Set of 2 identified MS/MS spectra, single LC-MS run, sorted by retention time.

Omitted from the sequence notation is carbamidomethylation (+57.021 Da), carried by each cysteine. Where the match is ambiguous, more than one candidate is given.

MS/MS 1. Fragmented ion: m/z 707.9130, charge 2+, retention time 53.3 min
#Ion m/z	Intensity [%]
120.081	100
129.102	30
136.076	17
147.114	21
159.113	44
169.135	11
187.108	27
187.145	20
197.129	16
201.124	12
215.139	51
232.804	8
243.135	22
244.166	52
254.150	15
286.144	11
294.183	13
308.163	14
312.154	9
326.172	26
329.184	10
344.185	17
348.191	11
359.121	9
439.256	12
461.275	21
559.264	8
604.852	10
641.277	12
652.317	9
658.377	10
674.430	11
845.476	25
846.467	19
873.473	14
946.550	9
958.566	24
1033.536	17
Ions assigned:
147.114 y1
348.191 y3
461.275 y4
845.476 y8
958.566 y9
243.135 b2
344.185 b3
129.102 y1-H2O
326.172 b3-H2O
439.256 b4-H2O
215.139 a2
286.144 LGD internal
Possible sequences:
- EITLLGDIVLSNK 98%
PTMs: none | Bonds covered: 7 of 12 | Measured neutral mass: 1413.811 Da | Order taken from the database: E1-I2, G6-V9, S11-N12

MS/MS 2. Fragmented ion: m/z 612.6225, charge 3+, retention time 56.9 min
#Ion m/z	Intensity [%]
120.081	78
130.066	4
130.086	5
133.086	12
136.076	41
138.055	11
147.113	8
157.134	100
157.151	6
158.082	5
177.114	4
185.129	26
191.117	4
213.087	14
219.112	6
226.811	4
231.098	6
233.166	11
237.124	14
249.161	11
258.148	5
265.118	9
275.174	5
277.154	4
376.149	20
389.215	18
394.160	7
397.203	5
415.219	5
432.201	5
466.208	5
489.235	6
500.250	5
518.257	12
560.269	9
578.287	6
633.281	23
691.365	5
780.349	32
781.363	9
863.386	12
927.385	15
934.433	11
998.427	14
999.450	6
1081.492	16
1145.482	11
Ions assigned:
147.113 y1
275.174 y2
389.215 y3
518.257 y4
633.281 y5
780.349 y6
927.385 y7
998.427 y8
1145.482 y9
185.129 b2
415.219 b4
578.287 b5
691.365 b6
130.086 y1-NH3
258.148 y2-NH3
500.250 y4-H2O
863.386 y7-CH4SO
1081.492 y9-CH4SO
397.203 b4-H2O
560.269 b5-H2O
157.134 a2
191.117 FA-CO internal
213.087 ET-H2O internal
219.112 FA internal
231.098 ET internal
237.124 TY-CO internal
249.161 YI-CO internal
265.118 TY internal
277.154 YI internal
376.149 ETY-H2O internal
394.160 ETY internal
120.081 imm F
136.076 imm Y
Possible sequences:
- AIETYIFAM(ox)FDENQK 99%
PTMs: oxidation on M9 | Bonds covered: 12 of 14 | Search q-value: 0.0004 | Species: Olea europaea | Measured neutral mass: 1834.846 Da | Order taken from the database: A1-I2, E3-T4

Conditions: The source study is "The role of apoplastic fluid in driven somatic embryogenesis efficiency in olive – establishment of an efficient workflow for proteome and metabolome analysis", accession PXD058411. Species: Olea europaea subsp. europaea. The study develops a workflow to analyse proteins and metabolites secreted by olive embryogenic cultures into their liquid conditioned medium, to explore factors affecting somatic embryogenesis competence. Secreted proteins were concentrated by lyophilization, precipitated, and identified by LC-MS/MS, while metabolites were profiled by NMR against fresh control medium. Conditions of this sample: strain: cultivar Galega vulgar, embryogenic line; material: conditioned culture medium (secretome). Digested with trypsin. The measurements were made on Orbitrap Exploris 240.